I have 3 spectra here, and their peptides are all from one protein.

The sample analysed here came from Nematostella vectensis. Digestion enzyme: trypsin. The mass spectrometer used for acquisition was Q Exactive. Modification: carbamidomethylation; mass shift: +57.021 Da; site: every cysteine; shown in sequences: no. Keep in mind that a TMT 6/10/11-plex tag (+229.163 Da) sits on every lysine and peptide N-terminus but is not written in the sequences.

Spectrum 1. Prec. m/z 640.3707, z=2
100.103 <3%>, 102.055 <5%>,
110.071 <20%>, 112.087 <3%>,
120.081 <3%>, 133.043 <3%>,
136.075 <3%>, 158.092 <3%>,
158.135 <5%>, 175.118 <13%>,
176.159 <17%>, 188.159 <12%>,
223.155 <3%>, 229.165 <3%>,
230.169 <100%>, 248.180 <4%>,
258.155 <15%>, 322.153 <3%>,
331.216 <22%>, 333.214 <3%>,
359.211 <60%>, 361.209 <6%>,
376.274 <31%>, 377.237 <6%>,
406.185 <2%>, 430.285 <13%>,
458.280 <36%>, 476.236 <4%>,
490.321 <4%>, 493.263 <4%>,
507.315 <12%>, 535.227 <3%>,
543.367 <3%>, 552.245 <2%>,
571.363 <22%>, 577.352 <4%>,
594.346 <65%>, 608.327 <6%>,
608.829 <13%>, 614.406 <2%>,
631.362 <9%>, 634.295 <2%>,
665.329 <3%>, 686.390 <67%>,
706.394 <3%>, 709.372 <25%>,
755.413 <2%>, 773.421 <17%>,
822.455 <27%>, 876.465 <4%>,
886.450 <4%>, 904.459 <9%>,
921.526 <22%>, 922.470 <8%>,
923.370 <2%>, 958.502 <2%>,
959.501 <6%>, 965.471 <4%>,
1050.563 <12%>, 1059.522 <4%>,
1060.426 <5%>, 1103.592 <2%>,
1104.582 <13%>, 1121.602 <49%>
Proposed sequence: EVLDSMK (99%)
Peak labels: [(102.055, "immonium E"), (230.169, "cleaved tag"), (331.216, "a1"), (359.211, "b1"), (376.274, "y1"), (430.285, "a2"), (458.280, "b2"), (507.315, "y2"), (543.367, "a3"), (571.363, "b3"), (594.346, "y3"), (631.362, "parent-H2O^2"), (686.390, "b4"), (709.372, "y4"), (755.413, "b5-H2O"), (773.421, "b5"), (822.455, "y5"), (876.465, "a6"), (886.450, "b6-H2O"), (904.459, "b6"), (921.526, "y6")]

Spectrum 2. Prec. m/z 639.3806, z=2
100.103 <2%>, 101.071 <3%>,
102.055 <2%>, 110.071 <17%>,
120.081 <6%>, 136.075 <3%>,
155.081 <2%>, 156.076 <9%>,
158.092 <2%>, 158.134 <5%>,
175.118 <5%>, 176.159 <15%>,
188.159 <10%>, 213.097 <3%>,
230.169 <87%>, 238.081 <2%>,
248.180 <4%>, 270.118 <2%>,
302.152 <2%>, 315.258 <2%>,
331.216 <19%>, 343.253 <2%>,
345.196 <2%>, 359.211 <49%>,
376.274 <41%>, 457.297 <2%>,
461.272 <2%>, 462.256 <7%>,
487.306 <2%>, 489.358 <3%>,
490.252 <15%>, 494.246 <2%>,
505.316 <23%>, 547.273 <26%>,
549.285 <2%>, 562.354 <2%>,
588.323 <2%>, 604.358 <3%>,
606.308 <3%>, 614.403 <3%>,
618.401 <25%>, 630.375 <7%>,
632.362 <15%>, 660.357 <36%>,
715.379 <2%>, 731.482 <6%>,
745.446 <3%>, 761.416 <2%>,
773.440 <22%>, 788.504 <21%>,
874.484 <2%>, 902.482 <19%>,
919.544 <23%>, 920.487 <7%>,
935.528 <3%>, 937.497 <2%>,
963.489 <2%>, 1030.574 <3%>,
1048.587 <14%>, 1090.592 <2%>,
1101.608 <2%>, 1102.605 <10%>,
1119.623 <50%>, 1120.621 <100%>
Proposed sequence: EMGIIEK (99%)
Peak labels: [(102.055, "immonium E"), (230.169, "cleaved tag"), (302.152, "internal MGI"), (331.216, "a1"), (359.211, "b1"), (376.274, "y1"), (462.256, "a2"), (487.306, "y2-H2O"), (490.252, "b2"), (505.316, "y2"), (547.273, "b3"), (618.401, "y3"), (630.375, "parent-H2O^2"), (632.362, "a4"), (660.357, "b4"), (731.482, "y4"), (745.446, "a5"), (773.440, "b5"), (788.504, "y5"), (874.484, "a6"), (902.482, "b6"), (919.544, "y6")]

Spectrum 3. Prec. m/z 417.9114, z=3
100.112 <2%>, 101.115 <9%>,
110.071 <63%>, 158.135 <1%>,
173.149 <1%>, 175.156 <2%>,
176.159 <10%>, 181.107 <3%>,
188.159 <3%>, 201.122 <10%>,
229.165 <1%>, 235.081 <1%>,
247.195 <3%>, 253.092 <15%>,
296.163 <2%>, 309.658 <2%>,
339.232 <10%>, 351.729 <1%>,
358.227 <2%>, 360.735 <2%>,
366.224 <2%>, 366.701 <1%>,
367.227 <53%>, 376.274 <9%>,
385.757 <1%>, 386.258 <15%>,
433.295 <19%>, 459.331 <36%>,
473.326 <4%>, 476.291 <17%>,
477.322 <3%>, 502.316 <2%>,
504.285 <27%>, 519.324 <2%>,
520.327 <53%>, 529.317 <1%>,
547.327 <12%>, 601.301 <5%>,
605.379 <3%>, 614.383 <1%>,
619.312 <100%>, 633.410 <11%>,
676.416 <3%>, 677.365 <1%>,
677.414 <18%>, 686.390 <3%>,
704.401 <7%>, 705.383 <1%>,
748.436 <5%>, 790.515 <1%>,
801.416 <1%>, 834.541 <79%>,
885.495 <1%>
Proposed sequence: HHDISGK (99%)
Peak labels: [(110.071, "immonium H"), (201.122, "internal IS"), (253.092, "internal HD"), (339.232, "a1"), (366.701, "b4^2"), (367.227, "b1"), (376.274, "y1"), (433.295, "y2"), (476.291, "a2"), (502.316, "y3-H2O"), (504.285, "b2"), (520.327, "y3"), (601.301, "b3-H2O"), (619.312, "b3"), (633.410, "y4"), (748.436, "y5"), (801.416, "b5-H2O"), (885.495, "y6")]

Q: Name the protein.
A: Structural maintenance of chromosomes protein (NEMVEDRAFT_v1g237840, A7RFF3).

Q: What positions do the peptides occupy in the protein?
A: EMGIIEK (261-267), HHDISGK (453-459), EVLDSMK (485-491).

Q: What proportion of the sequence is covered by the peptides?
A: A total of 21 of 1216 residues (2%).